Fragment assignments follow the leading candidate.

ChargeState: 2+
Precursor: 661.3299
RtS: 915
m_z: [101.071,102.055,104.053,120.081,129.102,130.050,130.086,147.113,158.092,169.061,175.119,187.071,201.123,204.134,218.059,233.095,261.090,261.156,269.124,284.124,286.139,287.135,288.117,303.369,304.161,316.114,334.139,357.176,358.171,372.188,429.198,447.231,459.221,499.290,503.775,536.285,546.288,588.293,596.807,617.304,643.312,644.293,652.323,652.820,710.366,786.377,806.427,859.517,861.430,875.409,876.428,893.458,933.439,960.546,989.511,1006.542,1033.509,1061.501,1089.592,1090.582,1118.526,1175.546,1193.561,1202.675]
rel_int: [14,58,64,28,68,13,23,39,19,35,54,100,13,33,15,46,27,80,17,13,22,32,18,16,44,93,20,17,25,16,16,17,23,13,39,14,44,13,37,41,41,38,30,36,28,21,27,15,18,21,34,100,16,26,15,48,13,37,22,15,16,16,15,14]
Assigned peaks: 101.071: Q immonium, 102.055: a1, 120.081: F immonium, 129.102: y1-H2O, 130.050: b1, 130.086: y1-NH3, 147.113: y1, 169.061: b2-H2O, 187.071: b2, 201.123: int. LS, 204.134: y2, 261.156: y3, 288.117: a3, 316.114: b3, 372.188: y4-NH3, 429.198: b4, 447.231: y8++, 503.775: y9++, 536.285: y5, 588.293: y11-NH3++, 596.807: y11++, 652.323: precursor-H2O++, 652.820: precursor-NH3++, 786.377: b7, 806.427: y7, 876.428: y8-NH3, 893.458: y8, 933.439: b8, 989.511: y9-NH3, 1006.542: y9, 1033.509: a9, 1061.501: b9, 1118.526: b10, 1175.546: b11
Best match: (ac)-SGELSNRFQGGK [very high]
Modified residues: acetylation on the N-terminus | Bonds covered: 10 of 11 | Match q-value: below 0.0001 | Organism: Homo sapiens

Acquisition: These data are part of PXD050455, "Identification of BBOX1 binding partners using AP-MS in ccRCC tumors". Sample from Homo sapiens. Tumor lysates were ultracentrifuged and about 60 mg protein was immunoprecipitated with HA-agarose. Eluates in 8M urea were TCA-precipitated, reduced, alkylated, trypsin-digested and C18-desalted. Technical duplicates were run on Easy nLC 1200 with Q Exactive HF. The sample: material: cell-derived xenograft tumor; extract: HA-agarose immunoprecipitate, tryptic digest. Enzymatic digestion was performed using trypsin. Fragment spectra were generated by HCD and measured on Q Exactive HF.